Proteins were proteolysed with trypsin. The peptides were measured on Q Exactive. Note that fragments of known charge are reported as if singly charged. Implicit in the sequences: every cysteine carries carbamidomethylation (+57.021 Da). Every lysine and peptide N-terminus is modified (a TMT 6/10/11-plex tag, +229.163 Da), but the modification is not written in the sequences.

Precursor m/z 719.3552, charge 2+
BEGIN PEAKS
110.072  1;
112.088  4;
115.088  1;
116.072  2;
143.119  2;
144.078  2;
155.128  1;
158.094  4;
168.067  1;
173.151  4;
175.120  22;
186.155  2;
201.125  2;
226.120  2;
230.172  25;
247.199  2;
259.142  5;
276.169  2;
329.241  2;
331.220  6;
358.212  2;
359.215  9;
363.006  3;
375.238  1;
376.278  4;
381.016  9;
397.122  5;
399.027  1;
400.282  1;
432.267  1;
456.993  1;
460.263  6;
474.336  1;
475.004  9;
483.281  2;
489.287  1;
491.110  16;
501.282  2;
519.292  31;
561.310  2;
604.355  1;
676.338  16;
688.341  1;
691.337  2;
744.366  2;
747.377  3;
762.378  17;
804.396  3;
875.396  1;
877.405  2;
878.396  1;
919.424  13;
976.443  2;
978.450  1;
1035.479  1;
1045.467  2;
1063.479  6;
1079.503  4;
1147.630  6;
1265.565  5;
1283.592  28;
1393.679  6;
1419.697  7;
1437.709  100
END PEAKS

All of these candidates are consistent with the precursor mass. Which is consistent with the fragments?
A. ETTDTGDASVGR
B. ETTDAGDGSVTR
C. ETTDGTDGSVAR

The answer is B. In terms of matched b and y ions, the counts are 10 for A, 18 for B and 10 for C.

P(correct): 99%
Peak assignments: R-NH3 immonium (112.09), y1-NH3 (158.09), y1 (175.12), whole tag (230.17), y2-NH3 (259.14), y2 (276.17), a1 (331.22), y3-NH3 (358.21), b1 (359.22), y3 (375.24), a2 (432.27), b2 (460.26), y5-H2O (501.28), y5 (519.29), b3 (561.31), b4 (676.34), y7 (691.34), y8-H2O (744.37), b5 (747.38), y8 (762.38), b6 (804.40), y9 (877.41), b7 (919.42), b8 (976.44), y10 (978.45), a9 (1035.48), b9-H2O (1045.47), b9 (1063.48), y11 (1079.50), prec (1437.71)